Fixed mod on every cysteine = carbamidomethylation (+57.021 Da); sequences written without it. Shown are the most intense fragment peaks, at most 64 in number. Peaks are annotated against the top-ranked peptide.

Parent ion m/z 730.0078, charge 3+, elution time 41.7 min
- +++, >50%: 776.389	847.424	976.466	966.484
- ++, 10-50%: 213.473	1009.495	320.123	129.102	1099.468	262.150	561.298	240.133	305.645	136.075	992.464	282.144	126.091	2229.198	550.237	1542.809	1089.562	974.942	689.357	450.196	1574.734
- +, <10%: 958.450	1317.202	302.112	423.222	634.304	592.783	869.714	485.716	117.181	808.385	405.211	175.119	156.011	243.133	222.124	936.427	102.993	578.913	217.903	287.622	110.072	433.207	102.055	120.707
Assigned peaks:
| m/z | ion |
|---|---|
| 175.119 | y1 |
| 262.150 | y2 |
| 561.298 | y4 |
| 689.357 | y5 |
| 776.389 | y6 |
| 847.424 | y7 |
| 976.466 | y8 |
| 974.942 | y16^2 |
| 240.133 | b2 |
| 450.196 | b7^2 |
| 485.716 | b8^2 |
| 1099.468 | b9 |
| 550.237 | b9^2 |
| 958.450 | y8-18 |
| 222.124 | b2-18 |
| 243.133 | internal EL |
| 102.055 | imm. E |
| 110.072 | imm. H |
| 126.091 | imm. K(ac)-17 |
| 136.075 | imm. Y |
Peptide matches:
  (-17.03)-QKYEETHAELEASQK(+42.01)ESR - 99%
Precursor error: -2.9 ppm
Intensity explained: 51%
Backbone bonds with an ion: 11 of 17
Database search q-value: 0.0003
Source protein: Myosin-1 (Myh1, Q5SX40)
Location: 1465-1482
Precursor neutral mass: 2187.002 Da
Stretches of unproven order: Q1-K2, Y3-H7, K15-E16

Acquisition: Origin (species): Mus musculus. Experimental condition: genotype: PABPN1 knockdown (shRNA); extract: acetyl-lysine peptide enrichment. Digest: trypsin. Spectrometer: Q Exactive.